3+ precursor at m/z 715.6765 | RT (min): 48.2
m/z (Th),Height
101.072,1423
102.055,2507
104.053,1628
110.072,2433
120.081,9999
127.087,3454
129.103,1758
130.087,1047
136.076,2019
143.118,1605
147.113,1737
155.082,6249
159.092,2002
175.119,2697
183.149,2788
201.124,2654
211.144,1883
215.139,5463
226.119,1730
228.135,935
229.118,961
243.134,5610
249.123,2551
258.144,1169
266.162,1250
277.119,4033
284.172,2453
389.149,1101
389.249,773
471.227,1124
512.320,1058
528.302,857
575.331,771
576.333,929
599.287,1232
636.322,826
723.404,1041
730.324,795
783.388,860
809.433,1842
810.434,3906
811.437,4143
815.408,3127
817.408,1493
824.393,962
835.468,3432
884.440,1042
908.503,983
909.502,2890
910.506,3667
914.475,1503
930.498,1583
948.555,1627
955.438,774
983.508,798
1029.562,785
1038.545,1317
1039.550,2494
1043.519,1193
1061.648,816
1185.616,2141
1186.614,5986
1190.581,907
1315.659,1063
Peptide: GPAPIMEQMFEVTGEMLHK (99%)
Modifications: none
Calculated mass: 2144.0105 Da
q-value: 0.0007
Ions assigned:
* 120.081 = F immonium
* 155.082 = b2
* 127.087 = a2
* 815.408 = y7
* 102.055 = E immonium
* 284.172 = y2
* 110.072 = H immonium
* 129.103 = y1-H2O
* 147.113 = y1
* 226.119 = b3
* 104.053 = M immonium
* 914.475 = y8
* 101.072 = Q immonium
* 266.162 = y2-H2O
* 599.287 = internal PIMEQ
* 1043.519 = y9
* 258.144 = internal VTG
* 471.227 = internal PIME
* 389.149 = internal MEQ
* 130.087 = y1-NH3
* 824.393 = b8
* 1190.581 = y10
* 730.324 = internal PIMEQM
* 955.438 = b9

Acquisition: organism=Methylomonas sp. Peptides were produced with trypsin as the protease. Which instrument and fragmentation? Q Exactive Plus and HCD.